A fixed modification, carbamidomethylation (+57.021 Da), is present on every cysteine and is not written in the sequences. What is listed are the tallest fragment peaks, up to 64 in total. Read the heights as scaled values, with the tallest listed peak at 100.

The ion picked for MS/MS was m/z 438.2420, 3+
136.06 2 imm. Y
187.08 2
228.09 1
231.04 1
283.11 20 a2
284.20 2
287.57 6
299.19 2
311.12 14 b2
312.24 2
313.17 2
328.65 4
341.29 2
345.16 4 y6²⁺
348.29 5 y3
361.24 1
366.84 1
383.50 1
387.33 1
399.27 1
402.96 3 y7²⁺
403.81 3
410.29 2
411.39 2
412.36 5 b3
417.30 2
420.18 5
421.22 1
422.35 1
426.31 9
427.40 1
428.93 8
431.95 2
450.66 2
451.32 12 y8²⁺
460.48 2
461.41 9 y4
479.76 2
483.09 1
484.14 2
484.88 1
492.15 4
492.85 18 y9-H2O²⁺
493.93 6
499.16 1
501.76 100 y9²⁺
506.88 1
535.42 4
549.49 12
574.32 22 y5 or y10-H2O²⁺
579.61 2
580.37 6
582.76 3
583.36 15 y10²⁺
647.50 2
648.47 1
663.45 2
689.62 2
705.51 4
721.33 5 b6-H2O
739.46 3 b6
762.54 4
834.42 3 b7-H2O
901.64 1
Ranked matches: {"FYTPDDIIGK[Label:13C(6)15N(2)]K[Label:13C(6)15N(2)]": "99%"}
PTMs: a heavy SILAC label on K10 and a heavy SILAC label on K11 | Molecular formula: C49[13C]12H93N9[15N]4O18 | Calculated mass: 1311.7046 Da | Explained intensity: 65% | Bond coverage: 8 of 10 | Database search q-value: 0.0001 | Protein: Methionine--tRNA ligase (metG, P67578) | Protein positions: 601-611 | Precursor neutral mass: 1311.704 Da | Order not shown by the fragments: G9-K11

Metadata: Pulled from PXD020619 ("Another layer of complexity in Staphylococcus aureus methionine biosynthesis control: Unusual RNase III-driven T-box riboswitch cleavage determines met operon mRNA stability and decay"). Organism: Staphylococcus aureus subsp. aureus str. Newman. Digestion protease: trypsin. MS/MS fragmentation: CID. Fragment m/z values are accurate only to about 0.5.